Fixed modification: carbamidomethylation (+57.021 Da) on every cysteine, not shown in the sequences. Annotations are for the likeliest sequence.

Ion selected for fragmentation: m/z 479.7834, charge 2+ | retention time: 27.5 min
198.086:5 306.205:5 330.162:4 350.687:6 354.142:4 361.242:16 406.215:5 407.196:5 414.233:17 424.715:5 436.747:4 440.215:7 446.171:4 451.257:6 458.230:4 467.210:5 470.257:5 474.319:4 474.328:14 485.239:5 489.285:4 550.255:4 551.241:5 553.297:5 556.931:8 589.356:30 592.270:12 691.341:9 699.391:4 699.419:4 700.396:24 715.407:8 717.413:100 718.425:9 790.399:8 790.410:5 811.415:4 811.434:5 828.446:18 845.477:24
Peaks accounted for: y6 at 717.413, y5 at 589.356, y6-NH3 at 700.396, y7 at 845.477, y7-NH3 at 828.446, y7-H2O++ at 414.233, y3 at 361.242, y4 at 474.328, b4 at 485.239, y6-H2O at 699.391
Interpretation: IQQDITIK, firm, 99%
PTMs: none
Molecular formula: C42H75N11O14
Calculated monoisotopic mass: 957.5495 Da
Error: +2.9 ppm
Intensity explained: 60%
Source protein: VWFA domain-containing protein (NEF87_002797, A0ABY6HUH9)
Position in protein: 325-332
Species: Candidatus Lokiarchaeum
Observed mass: 957.552 Da
Residues whose order the peaks leave open: T6-K8

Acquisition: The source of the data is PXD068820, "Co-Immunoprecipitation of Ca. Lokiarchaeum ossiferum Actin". Organism: Candidatus Lokiarchaeum ossiferum. Sample details: material: formaldehyde-crosslinked cell lysate; treatment: anti-Lokiactin antibody pull-down; extract: immunoprecipitation, on-bead digest. Proteins were digested with trypsin. Instrument = timsTOF HT.